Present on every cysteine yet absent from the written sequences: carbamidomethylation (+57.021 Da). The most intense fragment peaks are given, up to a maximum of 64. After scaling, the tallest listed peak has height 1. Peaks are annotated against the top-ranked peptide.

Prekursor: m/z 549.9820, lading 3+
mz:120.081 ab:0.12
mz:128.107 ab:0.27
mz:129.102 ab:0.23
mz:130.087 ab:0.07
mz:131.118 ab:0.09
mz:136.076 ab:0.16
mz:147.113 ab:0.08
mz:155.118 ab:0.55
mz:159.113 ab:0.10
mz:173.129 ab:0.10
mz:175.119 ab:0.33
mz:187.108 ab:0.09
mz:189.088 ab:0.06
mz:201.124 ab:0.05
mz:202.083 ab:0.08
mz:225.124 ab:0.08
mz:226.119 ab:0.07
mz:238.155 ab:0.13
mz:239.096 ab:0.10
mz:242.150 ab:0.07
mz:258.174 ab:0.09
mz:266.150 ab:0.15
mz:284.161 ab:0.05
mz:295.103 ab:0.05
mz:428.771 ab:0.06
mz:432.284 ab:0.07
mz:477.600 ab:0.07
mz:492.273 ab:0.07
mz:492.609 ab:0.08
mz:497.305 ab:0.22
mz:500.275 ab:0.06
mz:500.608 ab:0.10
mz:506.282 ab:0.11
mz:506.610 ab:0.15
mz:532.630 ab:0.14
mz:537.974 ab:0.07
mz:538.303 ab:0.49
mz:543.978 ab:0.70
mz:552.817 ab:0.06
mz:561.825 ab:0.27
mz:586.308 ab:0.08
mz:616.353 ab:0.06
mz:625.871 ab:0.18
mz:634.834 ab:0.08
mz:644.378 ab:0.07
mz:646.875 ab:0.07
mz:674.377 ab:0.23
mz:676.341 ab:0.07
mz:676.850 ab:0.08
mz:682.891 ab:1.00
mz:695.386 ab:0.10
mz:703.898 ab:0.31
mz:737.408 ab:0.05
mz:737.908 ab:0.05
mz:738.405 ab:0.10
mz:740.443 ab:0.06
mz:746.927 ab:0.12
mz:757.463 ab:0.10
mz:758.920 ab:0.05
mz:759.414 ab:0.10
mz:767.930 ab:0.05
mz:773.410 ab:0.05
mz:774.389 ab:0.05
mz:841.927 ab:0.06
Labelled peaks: 128.107 is a1; 175.119 is y1; 258.174 is y4 2+; 266.150 is b2-H2O; 284.161 is b2; 428.771 is y7 2+; 497.305 is y8 2+; 543.978 is parent-H2O 3+; 552.817 is y9-H2O 2+; 561.825 is y9 2+; 625.871 is y10 2+; 644.378 is y5; 674.377 is y11-NH3 2+; 682.891 is y11 2+; 737.408 is b12 2+; 737.908 is y12-H2O 2+; 738.405 is y12-NH3 2+; 740.443 is y6-NH3; 746.927 is y12 2+; 757.463 is y6; 774.389 is b6-H2O
Interpretation: [Acetyl]-LQNKEHVIEALRR
Confidence in the match: fair, 80%
Could also be: LQNK[Acetyl]EHVIEALRR (speculative, 10%)
The site of the modification is ambiguous.
Precursor neutral mass: 1646.924 Da

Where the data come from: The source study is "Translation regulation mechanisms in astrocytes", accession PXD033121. In terms of species, the sample is from Mus musculus. Digestion protease: trypsin. Instrument used: Q Exactive HF. Fragmentation used: HCD.